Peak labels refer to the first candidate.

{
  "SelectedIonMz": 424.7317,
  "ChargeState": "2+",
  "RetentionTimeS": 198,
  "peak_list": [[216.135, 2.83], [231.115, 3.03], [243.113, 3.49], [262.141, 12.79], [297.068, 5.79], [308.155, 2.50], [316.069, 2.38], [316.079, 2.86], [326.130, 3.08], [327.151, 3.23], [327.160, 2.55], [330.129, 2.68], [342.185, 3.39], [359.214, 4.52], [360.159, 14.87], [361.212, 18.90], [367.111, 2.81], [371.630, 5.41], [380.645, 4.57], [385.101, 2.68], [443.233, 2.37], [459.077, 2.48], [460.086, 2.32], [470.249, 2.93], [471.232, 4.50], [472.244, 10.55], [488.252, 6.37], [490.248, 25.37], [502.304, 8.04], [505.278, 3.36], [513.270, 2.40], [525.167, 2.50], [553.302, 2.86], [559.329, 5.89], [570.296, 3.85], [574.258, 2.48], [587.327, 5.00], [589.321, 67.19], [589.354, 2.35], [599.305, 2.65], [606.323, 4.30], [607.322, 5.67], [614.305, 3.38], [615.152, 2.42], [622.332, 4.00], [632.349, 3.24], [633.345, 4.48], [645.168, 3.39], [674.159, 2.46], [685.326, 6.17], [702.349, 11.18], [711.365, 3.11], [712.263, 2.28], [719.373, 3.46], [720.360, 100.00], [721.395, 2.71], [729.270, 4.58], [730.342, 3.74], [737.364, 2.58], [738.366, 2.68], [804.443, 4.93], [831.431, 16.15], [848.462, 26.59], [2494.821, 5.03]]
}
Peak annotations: 231.115 (internal-MV), 243.113 (b2-NH3), 262.141 (y2), 342.185 (b3-NH3), 359.214 (b3), 360.159 (internal-MVE), 361.212 (y3), 470.249 (b4-H2O), 471.232 (b4-NH3), 472.244 (y4-H2O), 488.252 (b4), 490.248 (y4), 559.329 (a5), 570.296 (b5-NH3), 587.327 (b5), 589.321 (y5), 685.326 (b6-NH3), 702.349 (b6), 720.360 (y6), 848.462 (parent)
Best candidate: KMVEVDK
How sure: confident, 99%
Modifications: none | Mass error: +1.8 ppm | Share of listed intensity explained: 68% | Bond coverage: 6 of 6 | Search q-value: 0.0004 | Observed mass: 847.449 Da | Order not fixed by the main ion series: none

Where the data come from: Biological source: Adineta vaga. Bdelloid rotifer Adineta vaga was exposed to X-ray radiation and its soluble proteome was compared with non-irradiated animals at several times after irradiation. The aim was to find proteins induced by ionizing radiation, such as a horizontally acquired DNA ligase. Sample details: material: whole animal soluble protein extract. Digested with trypsin. The measurements were made on timsTOF Pro.